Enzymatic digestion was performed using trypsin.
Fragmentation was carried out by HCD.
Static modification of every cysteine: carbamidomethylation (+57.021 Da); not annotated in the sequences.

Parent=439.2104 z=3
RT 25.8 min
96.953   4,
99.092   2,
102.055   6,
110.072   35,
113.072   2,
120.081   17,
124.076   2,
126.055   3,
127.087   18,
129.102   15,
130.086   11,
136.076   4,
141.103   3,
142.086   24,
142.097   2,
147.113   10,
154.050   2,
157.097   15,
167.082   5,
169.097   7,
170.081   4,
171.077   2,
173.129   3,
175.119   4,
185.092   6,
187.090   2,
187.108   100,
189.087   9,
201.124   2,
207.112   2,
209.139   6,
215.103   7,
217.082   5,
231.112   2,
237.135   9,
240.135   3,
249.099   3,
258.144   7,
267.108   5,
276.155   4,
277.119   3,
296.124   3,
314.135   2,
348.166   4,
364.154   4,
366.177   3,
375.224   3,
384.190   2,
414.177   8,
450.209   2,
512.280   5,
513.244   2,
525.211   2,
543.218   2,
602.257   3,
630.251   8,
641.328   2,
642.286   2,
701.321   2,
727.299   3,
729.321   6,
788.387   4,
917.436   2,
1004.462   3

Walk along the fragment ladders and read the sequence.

The precursor ion at m/z 439.2104 carries charge 3+, so its neutral mass is 1314.609 Da.

y series from the C-terminal end, starting value H2O + H+ (19.018):
y1 147.113: +128.095 = K
y2 276.155: +129.042 = E
y3 375.224: +99.069 = V
y4 512.280: +137.056 = H
y5 641.328: +129.048 = E
y6 788.387: +147.059 = F
y7 917.436: +129.049 = E
y8 1004.462: +87.026 = S
Final y -> MH+: 311.15 = a gap, not read here

What the steps support is [gap 311.15]SEFEHVEK; they leave the rest open.

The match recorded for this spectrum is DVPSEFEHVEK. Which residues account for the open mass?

311.15 Da is DVP, whose residues add up to 311.148.
Total: 1314.609 Da calculated, 1314.609 Da from the precursor.

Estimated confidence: 0.99
Annotation:
102.055: immonium E
110.072: immonium H
120.081: immonium F
129.102: y(1)-H2O
130.086: y(1)-NH3
147.113: y(1)
157.097: int. PS-CO
167.082: int. PS-H2O
185.092: int. PS
187.108: a(2)
189.087: int. SE-CO
209.139: int. HV-CO
215.103: b(2)
217.082: int. SE
237.135: int. HV
249.099: int. EH-H2O
258.144: y(2)-H2O
267.108: int. EH
276.155: y(2)
277.119: int. EF
296.124: int. PSE-H2O
314.135: int. PSE
348.166: int. EHV-H2O
366.177: int. EHV
375.224: y(3)
414.177: int. FEH
450.209: y(7)-H2O^2
512.280: y(4)
513.244: int. FEHV
543.218: int. EFEH
641.328: y(5)
727.299: int. PSEFEH
788.387: y(6)
917.436: y(7)
1004.462: y(8)